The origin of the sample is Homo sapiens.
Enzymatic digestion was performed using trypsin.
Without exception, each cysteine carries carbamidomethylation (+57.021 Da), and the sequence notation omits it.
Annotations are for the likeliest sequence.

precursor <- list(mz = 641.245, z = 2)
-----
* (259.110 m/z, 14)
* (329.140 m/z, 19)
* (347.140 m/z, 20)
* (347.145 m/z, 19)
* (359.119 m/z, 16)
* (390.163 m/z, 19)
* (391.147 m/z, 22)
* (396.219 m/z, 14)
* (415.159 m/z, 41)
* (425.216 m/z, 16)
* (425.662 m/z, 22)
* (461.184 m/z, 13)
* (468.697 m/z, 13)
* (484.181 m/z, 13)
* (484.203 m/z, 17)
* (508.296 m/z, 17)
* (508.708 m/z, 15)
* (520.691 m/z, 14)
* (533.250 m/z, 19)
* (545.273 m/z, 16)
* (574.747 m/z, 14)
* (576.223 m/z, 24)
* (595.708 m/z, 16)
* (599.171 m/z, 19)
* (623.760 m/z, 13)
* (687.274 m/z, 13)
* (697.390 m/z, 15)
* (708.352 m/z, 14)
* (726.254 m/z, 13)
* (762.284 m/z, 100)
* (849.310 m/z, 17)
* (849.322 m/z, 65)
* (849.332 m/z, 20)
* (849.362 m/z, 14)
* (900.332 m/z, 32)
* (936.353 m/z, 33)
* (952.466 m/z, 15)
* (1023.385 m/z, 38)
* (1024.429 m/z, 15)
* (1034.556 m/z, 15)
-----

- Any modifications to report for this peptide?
  Yes, it carries cyclisation to pyroglutamate on the N-terminus and phosphorylation on Y9.

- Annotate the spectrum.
  b2 259.110; b4-H2O 415.159; y3 576.223; y5 762.284; y6 849.322; y7 936.353; y8 1023.385

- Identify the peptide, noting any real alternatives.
  [Gln->pyro-Glu]-QFSSSGEWY[Phospho]K
Estimated probability: 99%

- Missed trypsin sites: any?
  No missed cleavages.